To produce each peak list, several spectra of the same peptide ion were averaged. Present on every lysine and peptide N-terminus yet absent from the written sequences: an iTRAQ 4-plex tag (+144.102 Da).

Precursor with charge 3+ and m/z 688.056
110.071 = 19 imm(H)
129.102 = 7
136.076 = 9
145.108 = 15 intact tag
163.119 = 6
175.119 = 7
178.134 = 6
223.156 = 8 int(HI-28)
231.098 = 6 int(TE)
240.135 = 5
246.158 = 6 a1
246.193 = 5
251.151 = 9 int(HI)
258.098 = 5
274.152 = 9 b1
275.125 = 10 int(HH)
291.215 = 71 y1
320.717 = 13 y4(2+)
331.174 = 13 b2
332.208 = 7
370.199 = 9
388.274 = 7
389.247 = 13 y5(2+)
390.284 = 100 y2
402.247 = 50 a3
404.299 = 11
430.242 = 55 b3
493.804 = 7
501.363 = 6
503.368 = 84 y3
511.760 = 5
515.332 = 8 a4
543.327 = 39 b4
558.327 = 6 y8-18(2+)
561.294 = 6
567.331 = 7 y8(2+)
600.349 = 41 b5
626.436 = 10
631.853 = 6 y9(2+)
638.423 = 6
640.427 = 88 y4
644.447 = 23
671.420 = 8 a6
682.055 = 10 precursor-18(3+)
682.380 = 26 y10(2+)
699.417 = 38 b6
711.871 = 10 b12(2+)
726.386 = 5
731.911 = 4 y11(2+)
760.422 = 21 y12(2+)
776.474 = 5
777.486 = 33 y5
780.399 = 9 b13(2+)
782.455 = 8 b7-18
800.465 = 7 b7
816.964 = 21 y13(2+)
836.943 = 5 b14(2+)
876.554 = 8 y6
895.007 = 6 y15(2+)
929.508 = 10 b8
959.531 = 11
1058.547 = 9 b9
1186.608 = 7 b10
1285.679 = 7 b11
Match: EGVIGVTEEQVHHIVK, 0.99
Theoretical neutral mass: 2061.1462 Da
Share of listed intensity explained: 85%
Cleavages seen: 15 of 15
Residues whose order the peaks leave open: none

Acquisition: The sample analysed here came from Plasmodium falciparum. Fragmentation was carried out by HCD.